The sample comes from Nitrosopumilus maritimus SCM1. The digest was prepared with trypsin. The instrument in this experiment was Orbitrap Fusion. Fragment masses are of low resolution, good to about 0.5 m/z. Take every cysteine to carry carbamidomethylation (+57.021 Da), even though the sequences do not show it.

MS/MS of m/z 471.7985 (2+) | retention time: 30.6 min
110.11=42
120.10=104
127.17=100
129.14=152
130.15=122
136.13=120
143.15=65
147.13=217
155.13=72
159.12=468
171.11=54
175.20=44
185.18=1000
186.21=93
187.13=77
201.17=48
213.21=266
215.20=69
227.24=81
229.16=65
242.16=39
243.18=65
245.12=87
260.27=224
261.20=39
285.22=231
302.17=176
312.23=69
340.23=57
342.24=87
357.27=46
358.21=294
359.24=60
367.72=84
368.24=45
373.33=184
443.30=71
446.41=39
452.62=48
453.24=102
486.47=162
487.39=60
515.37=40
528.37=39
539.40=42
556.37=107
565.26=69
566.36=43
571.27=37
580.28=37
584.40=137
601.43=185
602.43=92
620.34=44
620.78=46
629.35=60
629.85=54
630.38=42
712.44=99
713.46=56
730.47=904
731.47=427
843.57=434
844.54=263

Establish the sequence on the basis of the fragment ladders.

A neutral mass of 941.582 Da follows from the precursor at m/z 471.7985 with charge 2+.

The y ions, taken from the C-terminus, build up from water plus a proton (19.018):
y1 147.13: +128.11 = K/Q
y2 260.27: +113.14 = L/I
y3 373.33: +113.06 = L/I
y4 486.47: +113.14 = L/I
y5 601.43: +114.96 = D
y6 730.47: +129.04 = E
y7 843.57: +113.10 = L/I
Beyond the last y ion, up to the whole peptide (MH+): 99.02 = V

b ladder from the N-terminus, baseline proton = 1.007:
b2 213.21: +212.20 = a mass that would fit D + P, or L/I + V
b3 342.24: +129.03 = E

Peptide match VLEDILLK; calc. mass 941.580 Da. Telling L from I or K from Q takes more than these masses.

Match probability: 99%
Fragment ions: 185.18 is a2, 730.47 is y6, 843.57 is y7, 731.47 is y6 isotope, 213.21 is b2, 844.54 is y7 isotope, 260.27 is y2, 147.13 is y1, 601.43 is y5, 373.33 is y3, 486.47 is y4, 129.14 is y1-H2O, 584.40 is y5-NH3, 712.44 is y6-H2O, 602.43 is y5 isotope, 342.24 is b3, 243.18 is y2-NH3, 487.39 is y4 isotope, 242.16 is y2-H2O